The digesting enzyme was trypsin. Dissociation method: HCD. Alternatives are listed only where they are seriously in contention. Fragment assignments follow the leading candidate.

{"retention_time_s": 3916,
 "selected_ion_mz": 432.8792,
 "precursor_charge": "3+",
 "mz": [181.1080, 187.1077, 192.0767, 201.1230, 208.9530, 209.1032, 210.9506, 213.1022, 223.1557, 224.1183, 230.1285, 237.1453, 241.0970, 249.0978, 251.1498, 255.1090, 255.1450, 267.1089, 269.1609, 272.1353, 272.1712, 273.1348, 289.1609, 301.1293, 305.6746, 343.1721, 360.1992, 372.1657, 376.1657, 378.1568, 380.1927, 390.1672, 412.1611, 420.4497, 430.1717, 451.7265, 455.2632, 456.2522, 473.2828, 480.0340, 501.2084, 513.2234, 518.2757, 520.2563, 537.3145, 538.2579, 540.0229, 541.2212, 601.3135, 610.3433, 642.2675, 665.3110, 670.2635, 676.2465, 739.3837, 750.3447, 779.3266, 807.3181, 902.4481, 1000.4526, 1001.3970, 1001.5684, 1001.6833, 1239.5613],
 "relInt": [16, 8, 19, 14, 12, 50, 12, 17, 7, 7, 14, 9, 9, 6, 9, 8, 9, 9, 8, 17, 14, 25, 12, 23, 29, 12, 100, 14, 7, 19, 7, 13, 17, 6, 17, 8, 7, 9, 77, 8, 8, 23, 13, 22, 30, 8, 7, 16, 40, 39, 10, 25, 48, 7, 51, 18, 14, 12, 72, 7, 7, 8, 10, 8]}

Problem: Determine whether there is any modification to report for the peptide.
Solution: No, nothing to report.

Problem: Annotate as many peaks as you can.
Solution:
* 289.1609 = y2 +NR
* 360.1992 = y3 +A
* 473.2828 = y4 +L
* 237.1453 = y4(2+)
* 610.3433 = y5 +H
* 305.6746 = y5(2+)
* 739.3837 = y6 +E
* 902.4481 = y7 +Y
* 451.7265 = y7(2+)
* 520.2563 = y8(2+) +H
* 272.1353 = y2-17
* 343.1721 = y3-17
* 456.2522 = y4-17
* 230.1285 = a2
* 372.1657 = int. AHY
* 380.1927 = int. EHL
* 412.1611 = int. HYE-18
* 430.1717 = int. HYE
* 501.2084 = int. AHYE

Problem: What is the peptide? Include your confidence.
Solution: WAHYEHLANR [99%]

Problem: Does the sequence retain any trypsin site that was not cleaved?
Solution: The peptide contains none.

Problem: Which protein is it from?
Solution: Pyruvate flavodoxin/ferrodoxin oxidoreductase (nifJ, Q8KC02), residues 1170 to 1179.

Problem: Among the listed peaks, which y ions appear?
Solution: y2, y3, y4, y5, y6, y7 and y8.